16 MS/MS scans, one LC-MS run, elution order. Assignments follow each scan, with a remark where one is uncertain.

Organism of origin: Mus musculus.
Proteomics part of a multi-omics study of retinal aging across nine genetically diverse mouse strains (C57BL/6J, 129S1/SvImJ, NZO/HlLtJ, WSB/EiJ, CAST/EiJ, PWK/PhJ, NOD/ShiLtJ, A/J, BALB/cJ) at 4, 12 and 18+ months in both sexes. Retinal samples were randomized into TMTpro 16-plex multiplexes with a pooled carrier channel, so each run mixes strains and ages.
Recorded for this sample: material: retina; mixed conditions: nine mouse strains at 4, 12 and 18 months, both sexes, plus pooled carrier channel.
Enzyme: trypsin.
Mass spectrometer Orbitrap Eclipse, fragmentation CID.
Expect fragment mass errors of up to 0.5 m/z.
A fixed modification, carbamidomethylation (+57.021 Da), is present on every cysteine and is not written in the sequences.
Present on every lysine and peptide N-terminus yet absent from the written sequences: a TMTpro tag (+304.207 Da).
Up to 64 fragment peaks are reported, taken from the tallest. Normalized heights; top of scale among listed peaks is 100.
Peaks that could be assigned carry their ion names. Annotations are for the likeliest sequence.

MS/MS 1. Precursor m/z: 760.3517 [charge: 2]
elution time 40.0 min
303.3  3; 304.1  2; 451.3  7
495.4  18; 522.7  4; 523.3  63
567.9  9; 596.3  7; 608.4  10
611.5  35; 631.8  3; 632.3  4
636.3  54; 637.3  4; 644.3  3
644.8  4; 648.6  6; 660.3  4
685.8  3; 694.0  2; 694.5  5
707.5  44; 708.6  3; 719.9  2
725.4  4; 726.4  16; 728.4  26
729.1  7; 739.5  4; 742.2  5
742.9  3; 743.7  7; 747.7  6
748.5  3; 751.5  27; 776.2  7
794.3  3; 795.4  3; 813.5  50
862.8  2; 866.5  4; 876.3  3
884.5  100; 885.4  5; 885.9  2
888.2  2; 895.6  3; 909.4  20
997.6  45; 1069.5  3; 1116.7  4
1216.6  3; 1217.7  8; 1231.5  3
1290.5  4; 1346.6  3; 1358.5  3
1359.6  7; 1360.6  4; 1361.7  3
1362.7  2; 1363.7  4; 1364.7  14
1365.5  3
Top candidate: no reliable match

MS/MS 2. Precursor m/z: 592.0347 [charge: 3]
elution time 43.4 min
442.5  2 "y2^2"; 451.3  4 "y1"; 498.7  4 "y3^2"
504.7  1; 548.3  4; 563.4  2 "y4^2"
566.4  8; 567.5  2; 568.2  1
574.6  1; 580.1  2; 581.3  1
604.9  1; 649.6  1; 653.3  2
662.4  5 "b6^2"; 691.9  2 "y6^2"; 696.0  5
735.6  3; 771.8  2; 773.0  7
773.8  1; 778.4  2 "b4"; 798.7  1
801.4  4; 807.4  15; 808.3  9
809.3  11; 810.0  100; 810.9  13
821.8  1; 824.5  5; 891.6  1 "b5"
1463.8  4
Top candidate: SQEEIKK (85%)
PTMs: only the fixed ones; Formula: C60[13C]21H139N13[15N]6O23; Intensity explained: 10%; Bond coverage: 5 of 6; Residues the ladder does not order: Q2-E3

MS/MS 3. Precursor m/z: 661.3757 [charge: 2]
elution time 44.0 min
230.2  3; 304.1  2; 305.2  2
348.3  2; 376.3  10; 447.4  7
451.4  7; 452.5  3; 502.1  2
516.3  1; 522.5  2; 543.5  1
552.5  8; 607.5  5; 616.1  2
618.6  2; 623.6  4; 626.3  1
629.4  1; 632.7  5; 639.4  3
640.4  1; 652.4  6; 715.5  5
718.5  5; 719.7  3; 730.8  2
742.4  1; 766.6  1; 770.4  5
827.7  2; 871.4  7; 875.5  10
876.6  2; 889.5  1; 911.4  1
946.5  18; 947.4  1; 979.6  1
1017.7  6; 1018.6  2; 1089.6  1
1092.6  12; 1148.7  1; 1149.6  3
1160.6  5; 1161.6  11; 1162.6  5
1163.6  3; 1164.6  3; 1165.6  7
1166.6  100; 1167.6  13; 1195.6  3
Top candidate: no reliable match

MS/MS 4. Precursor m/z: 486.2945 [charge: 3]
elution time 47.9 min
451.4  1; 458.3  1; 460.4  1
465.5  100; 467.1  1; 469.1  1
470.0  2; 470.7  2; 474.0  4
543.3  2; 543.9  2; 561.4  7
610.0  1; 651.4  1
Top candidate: no confident match

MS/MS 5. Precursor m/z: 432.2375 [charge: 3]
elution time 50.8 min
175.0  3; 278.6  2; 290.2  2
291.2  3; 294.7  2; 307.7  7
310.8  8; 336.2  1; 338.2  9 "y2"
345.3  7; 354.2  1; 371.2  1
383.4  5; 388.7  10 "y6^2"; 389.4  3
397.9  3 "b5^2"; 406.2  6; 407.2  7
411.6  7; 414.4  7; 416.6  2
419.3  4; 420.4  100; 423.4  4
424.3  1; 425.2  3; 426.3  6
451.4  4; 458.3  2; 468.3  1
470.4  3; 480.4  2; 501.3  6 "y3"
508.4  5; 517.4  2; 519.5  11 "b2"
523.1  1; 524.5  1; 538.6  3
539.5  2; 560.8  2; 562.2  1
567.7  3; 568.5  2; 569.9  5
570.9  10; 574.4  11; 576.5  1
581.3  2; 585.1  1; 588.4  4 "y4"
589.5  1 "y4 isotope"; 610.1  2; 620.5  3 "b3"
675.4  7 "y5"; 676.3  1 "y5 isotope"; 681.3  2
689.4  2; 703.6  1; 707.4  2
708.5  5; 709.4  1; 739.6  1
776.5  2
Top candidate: TITSSYYR (99%)
PTMs: only the fixed ones; Formula: C52[13C]7H92N12[15N]2O18; Intensity explained: 17%; Bond coverage: 5 of 7; Residues the ladder does not order: T1-I2, Y7-R8

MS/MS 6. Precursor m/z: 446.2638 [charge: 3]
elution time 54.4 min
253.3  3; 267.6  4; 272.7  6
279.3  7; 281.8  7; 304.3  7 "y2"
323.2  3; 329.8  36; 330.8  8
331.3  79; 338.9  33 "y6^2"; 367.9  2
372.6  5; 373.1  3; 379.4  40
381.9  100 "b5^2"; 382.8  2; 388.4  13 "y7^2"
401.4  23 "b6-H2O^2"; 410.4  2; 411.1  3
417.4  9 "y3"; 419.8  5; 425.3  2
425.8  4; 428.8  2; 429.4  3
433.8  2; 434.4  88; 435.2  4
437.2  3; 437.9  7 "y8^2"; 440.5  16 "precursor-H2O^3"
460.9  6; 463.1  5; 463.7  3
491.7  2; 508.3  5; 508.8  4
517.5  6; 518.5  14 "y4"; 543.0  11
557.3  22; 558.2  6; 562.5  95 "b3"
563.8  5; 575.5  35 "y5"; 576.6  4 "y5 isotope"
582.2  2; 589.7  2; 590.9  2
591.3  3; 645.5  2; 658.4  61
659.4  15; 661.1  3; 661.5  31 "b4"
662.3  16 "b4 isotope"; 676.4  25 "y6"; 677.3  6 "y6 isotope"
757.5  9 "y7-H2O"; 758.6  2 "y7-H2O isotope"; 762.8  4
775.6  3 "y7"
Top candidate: GTVVTGTLER (99%)
PTMs: only the fixed ones; Formula: C51[13C]7H102N14[15N]2O19; Intensity explained: 47%; Bond coverage: 7 of 9; Protein match: Elongation factor Tu, mitochondrial (Tufm, Q8BFR5); Position in protein: 272-281; Residues the ladder does not order: G1-T2, E9-R10

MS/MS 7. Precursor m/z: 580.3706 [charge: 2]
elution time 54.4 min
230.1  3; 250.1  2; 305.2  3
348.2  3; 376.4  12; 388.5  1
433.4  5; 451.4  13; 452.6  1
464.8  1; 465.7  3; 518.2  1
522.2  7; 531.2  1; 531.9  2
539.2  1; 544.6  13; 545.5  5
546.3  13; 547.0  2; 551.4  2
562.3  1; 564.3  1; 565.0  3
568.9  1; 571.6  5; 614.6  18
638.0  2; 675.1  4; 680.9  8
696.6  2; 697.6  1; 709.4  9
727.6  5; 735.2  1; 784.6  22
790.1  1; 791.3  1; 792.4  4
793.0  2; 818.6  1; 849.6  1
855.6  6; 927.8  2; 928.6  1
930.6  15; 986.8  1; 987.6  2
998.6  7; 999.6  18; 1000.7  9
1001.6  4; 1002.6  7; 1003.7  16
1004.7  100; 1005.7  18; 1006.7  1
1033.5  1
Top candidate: no reliable match

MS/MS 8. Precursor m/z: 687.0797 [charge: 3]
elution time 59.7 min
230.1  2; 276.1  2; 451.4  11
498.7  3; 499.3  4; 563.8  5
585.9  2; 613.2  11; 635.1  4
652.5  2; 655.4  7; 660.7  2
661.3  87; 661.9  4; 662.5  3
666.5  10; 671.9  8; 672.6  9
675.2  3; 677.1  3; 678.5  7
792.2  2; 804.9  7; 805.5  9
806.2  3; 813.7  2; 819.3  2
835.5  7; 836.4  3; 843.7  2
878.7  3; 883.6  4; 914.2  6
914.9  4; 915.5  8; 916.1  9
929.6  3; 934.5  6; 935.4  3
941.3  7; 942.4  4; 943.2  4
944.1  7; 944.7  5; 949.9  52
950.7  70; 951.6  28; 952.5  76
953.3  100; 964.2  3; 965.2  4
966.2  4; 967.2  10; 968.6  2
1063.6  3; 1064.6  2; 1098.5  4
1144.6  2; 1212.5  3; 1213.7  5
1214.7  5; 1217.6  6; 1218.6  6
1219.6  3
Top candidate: not identified

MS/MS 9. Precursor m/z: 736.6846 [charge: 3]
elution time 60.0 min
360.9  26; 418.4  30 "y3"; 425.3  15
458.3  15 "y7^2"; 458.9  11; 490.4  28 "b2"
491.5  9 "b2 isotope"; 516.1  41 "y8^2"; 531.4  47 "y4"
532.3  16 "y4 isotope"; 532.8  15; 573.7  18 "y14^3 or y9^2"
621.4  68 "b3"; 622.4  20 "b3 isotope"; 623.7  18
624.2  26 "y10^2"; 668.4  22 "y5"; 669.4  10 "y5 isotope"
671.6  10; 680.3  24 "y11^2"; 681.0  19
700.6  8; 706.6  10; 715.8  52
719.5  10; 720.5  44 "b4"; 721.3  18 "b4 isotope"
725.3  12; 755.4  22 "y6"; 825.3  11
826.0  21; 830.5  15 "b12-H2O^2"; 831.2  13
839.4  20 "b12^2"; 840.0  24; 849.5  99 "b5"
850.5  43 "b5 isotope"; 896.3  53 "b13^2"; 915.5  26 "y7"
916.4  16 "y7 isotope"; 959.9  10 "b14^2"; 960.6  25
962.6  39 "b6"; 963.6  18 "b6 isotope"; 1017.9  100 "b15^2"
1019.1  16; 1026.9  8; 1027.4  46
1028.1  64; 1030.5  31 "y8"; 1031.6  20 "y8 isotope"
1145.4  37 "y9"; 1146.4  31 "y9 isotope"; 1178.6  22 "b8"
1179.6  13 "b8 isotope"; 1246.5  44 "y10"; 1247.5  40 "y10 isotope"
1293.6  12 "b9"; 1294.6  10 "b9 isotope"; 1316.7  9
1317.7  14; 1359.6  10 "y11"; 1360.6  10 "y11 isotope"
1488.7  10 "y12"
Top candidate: GQMVEITDDCSHLQDR (99%)
PTMs: only the fixed ones; Formula: C83[13C]7H147N25[15N]2O33S2; Intensity explained: 72%; Bond coverage: 14 of 15; Residues the ladder does not order: G1-Q2

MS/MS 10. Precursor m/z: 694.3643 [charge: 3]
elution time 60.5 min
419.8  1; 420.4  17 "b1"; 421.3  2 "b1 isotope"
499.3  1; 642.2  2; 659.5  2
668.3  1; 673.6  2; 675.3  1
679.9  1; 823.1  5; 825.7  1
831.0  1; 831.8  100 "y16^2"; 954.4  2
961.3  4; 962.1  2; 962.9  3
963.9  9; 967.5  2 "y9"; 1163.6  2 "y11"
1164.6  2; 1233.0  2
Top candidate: DPGTSRPVPSYGMLGSR (90%)
PTMs: only the fixed ones; Formula: C83[13C]7H146N24[15N]2O28S; Intensity explained: 74%; Bond coverage: 3 of 16; Residues the ladder does not order: P2-R6, P7-V8, P9-R17

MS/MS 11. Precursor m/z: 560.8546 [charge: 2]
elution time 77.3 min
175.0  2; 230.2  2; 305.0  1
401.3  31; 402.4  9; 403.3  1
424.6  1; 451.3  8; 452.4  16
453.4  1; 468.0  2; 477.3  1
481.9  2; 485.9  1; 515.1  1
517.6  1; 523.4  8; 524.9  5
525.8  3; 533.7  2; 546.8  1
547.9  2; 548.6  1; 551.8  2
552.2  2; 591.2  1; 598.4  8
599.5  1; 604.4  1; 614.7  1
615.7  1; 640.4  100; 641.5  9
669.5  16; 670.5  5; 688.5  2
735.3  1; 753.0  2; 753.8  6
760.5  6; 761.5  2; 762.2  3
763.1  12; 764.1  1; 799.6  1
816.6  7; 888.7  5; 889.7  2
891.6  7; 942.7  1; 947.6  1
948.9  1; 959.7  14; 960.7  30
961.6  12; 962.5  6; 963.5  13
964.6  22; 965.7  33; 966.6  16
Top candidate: not identified

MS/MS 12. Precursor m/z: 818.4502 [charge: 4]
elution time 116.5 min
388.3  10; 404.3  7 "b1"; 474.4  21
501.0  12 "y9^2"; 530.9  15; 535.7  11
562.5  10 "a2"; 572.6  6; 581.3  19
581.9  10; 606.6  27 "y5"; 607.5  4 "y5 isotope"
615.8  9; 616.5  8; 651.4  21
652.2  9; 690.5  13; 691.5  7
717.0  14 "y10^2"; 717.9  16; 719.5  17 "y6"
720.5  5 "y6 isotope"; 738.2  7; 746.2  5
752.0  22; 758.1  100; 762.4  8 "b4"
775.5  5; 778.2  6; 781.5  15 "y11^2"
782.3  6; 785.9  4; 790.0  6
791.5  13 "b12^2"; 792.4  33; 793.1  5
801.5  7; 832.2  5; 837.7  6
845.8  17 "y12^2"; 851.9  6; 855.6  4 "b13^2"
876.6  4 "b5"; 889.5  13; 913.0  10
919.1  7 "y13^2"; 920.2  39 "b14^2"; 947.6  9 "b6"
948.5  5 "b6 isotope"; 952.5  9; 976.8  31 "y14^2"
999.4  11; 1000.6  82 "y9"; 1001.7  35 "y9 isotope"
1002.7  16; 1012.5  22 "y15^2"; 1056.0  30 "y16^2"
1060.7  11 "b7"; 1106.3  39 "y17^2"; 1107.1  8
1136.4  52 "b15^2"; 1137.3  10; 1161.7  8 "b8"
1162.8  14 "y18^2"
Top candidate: VWTANALTSADFQEKPAIIASCLR (99%)
PTMs: only the fixed ones; Formula: C134[13C]14H238N34[15N]4O42S; Intensity explained: 53%; Bond coverage: 15 of 23; Protein match: ABC-type organic anion transporter ABCA8A (Abca8a, Q8K442); Position in protein: 1262-1285; Residues the ladder does not order: W2-A4, P16-I18, A20-R24

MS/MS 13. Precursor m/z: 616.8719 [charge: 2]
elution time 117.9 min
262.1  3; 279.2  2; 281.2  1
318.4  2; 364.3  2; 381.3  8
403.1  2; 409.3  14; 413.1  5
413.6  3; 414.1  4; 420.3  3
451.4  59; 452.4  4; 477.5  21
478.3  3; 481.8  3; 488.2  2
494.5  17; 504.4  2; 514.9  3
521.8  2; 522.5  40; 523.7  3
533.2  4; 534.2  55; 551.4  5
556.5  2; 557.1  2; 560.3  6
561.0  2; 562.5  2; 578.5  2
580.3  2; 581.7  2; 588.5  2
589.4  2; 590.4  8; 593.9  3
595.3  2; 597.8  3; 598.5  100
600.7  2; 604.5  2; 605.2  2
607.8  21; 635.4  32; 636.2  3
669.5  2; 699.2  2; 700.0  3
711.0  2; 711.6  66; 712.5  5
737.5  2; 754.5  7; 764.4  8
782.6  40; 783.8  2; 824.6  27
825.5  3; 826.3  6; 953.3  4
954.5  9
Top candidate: unassigned

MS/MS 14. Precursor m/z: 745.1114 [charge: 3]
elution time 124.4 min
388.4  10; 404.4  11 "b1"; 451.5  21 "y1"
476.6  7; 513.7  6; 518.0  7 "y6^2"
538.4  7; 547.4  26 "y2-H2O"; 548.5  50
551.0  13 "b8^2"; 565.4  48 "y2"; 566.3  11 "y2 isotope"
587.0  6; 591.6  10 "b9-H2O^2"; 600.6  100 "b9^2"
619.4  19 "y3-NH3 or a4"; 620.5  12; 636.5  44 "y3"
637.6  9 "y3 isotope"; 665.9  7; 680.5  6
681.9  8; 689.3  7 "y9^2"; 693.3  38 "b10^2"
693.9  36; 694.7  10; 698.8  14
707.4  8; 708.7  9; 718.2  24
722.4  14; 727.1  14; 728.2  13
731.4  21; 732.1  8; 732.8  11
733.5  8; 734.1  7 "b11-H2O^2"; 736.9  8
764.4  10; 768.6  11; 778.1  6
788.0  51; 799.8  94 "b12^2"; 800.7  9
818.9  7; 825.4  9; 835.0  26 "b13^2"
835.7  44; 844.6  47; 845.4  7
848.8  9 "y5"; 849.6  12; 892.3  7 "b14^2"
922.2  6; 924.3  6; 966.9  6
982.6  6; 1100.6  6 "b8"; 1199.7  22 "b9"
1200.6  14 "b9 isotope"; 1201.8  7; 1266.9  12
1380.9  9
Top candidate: VSVGPLDQVWVIANK (95%)
PTMs: only the fixed ones; Formula: C91[13C]14H171N21[15N]4O27; Intensity explained: 48%; Bond coverage: 8 of 14; Protein match: Tectonin beta-propeller repeat-containing protein 1 (Tecpr1, Q80VP0); Position in protein: 1086-1100; Residues the ladder does not order: S2-L6, D7-Q8, V11-I12

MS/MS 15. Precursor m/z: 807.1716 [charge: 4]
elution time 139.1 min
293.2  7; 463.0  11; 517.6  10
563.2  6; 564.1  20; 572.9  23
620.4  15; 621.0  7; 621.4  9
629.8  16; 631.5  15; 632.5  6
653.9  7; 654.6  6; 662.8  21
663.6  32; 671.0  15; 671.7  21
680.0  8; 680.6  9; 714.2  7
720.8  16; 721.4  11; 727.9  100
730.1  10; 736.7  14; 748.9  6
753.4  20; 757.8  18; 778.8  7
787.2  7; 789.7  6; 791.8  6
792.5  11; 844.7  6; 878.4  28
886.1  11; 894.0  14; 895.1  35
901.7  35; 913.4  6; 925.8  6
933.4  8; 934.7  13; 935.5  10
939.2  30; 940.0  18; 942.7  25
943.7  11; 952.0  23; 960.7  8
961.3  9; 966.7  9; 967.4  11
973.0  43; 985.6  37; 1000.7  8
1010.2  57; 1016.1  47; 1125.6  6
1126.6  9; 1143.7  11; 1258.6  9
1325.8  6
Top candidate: none found

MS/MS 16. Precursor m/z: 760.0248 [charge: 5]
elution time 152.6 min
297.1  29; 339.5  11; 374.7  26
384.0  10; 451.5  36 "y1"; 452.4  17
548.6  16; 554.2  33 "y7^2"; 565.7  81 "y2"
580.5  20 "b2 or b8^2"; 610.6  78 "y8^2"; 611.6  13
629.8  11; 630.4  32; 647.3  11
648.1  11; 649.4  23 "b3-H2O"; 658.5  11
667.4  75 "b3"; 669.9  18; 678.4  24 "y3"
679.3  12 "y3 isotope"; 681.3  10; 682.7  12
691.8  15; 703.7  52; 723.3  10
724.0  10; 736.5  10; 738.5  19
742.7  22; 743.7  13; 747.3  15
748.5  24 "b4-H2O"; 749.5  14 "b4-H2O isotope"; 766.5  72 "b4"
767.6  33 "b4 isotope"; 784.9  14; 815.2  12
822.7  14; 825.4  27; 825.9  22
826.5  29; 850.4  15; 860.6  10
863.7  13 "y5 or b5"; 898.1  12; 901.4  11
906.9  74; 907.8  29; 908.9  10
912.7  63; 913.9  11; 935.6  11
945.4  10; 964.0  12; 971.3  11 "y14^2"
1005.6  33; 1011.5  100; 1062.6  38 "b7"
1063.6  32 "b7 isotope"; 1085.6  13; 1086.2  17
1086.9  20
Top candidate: FQSVPAQPGQTSPLLQYFGILLDQGQLNK (99%)
PTMs: only the fixed ones; Formula: C162[13C]14H277N39[15N]4O49; Intensity explained: 39%; Bond coverage: 9 of 28; Residues the ladder does not order: F1-S3, P5-Q7, P8-L15, Q16-L21, D23-Q26